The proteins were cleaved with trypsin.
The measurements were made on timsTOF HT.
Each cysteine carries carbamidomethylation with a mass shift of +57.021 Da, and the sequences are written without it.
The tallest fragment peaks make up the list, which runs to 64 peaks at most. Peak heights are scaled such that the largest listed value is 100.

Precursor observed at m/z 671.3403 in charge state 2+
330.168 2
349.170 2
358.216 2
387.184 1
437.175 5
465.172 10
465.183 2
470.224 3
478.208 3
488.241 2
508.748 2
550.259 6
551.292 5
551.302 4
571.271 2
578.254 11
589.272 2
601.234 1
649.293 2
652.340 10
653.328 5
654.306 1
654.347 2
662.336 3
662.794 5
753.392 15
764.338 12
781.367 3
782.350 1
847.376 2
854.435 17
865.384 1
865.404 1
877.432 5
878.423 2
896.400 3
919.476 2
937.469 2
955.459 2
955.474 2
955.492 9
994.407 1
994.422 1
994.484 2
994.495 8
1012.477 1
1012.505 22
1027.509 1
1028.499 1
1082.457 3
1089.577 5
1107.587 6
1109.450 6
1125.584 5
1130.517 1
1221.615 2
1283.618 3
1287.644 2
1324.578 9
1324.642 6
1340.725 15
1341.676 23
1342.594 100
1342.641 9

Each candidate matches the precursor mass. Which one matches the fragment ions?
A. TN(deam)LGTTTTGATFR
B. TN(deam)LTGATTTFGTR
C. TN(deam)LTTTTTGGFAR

A, which is TN(deam)LGTTTTGATFR.

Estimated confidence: strong, 95%
Matched peaks: {"551.292": "y5", "652.340": "y6", "753.392": "y7", "854.435": "y8", "955.492": "y9", "1012.505": "y10", "1125.584": "y11", "330.168": "b3", "387.184": "b4", "488.241": "b5", "589.272": "b6", "937.469": "y9-18", "994.495": "y10-18", "1107.587": "y11-18", "470.224": "b5-18", "571.271": "b6-18", "662.336": "parent-18(2+)"}